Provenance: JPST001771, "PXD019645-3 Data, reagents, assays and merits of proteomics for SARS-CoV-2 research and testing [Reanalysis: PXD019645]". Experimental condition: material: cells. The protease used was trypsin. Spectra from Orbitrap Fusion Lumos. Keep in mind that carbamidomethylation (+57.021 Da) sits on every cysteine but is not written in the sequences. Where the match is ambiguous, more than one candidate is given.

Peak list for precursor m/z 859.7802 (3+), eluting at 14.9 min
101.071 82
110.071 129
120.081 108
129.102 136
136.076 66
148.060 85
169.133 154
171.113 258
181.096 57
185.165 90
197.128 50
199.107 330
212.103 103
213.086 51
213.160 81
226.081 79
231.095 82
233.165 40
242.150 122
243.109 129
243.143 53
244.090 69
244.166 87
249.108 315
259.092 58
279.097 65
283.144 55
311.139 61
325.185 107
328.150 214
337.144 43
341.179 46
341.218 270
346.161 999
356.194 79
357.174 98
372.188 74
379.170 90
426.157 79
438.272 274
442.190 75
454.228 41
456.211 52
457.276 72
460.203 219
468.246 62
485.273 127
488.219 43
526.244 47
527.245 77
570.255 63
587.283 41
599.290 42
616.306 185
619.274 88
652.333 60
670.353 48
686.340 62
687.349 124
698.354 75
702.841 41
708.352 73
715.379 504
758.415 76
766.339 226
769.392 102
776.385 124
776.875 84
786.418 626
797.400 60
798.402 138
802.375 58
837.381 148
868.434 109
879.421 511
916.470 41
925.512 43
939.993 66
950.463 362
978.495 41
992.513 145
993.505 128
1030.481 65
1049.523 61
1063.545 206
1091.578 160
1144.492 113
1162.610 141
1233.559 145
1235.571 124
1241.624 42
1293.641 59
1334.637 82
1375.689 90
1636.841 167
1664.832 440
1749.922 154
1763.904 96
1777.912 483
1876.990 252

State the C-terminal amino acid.
Glutamate, written E.

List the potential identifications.
KNEIMVAPDKDYFLIVIQNPTE, probability 99%

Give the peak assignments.
101.07 is imm(Q); 120.08 is imm(F); 136.08 is imm(Y); 148.06 is y1; 171.11 is internal VA; 181.10 is internal PT-H2O; 185.17 is internal IV-CO; 199.11 is internal PT; 212.10 is internal NP; 213.09 is internal PD; 213.16 is internal IV; 231.10 is y2-H2O; 242.15 is internal IQ; 243.11 is internal QN; 243.14 is b2; 249.11 is y2; 279.10 is internal DY; 283.14 is internal YF-CO; 311.14 is internal YF; 328.15 is y3-H2O; 341.18 is internal PDK; 341.22 is internal VIQ; 346.16 is y3; 356.19 is internal IQN; 357.17 is internal NEI; 372.19 is b3; 442.19 is y4-H2O; 456.21 is internal PDKD; 457.28 is a4; 460.20 is y4; 468.25 is b4-NH3; 485.27 is b4; 488.22 is internal NEIM; 570.26 is y5-H2O; 599.29 is b5-NH3; 616.31 is b5; 619.27 is internal PDKDY; 698.35 is b6-NH3; 702.84 is b12 2+; 715.38 is b6; 766.34 is internal PDKDYF; 769.39 is b7-NH3; 776.39 is b13 2+; 786.42 is b7; 1241.62 is b11; 1636.84 is a14; 1664.83 is b14; 1749.92 is a15; 1777.91 is b15; 1876.99 is b16

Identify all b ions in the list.
b2, b3, b4, b5, b6, b7, b11, b12, b13, b14, b15 and b16.

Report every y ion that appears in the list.
y1, y2, y3 and y4.